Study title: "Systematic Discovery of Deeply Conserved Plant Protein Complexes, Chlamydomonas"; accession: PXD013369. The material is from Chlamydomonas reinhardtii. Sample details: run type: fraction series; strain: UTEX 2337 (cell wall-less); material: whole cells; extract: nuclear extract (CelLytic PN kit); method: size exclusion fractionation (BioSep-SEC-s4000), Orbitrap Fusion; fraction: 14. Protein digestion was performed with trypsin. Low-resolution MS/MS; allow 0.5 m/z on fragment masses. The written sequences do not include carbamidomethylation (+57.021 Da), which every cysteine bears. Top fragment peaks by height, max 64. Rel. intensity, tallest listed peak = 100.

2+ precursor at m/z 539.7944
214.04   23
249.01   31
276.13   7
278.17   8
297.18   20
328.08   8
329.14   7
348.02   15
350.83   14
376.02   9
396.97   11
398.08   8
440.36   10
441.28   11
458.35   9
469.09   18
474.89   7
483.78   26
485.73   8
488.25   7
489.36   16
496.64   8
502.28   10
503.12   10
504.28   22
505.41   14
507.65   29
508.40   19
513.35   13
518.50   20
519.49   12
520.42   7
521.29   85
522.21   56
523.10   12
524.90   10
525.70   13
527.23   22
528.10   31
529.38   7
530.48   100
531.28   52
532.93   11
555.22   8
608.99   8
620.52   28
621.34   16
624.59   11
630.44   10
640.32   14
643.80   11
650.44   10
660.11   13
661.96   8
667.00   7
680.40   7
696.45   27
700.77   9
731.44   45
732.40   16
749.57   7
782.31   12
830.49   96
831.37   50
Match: TM[Oxidation]VTQLLEK
Confidence: near certain, 98%
Elemental formula: C46H83N11O16S
Theoretical neutral mass: 1077.5740 Da
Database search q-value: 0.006
Taxon: Chlamydomonas reinhardtii
Observed mass: 1077.574 Da
Stretches of unproven order: E8-K9
Marked peaks: 249.01 [b2], 276.13 [y2], 348.02 [b3], 489.36 [y8^2], 502.28 [y4], 530.48 [p-18^2], 630.44 [y5], 731.44 [y6], 732.40 [y6 isotope], 830.49 [y7], 831.37 [y7 isotope]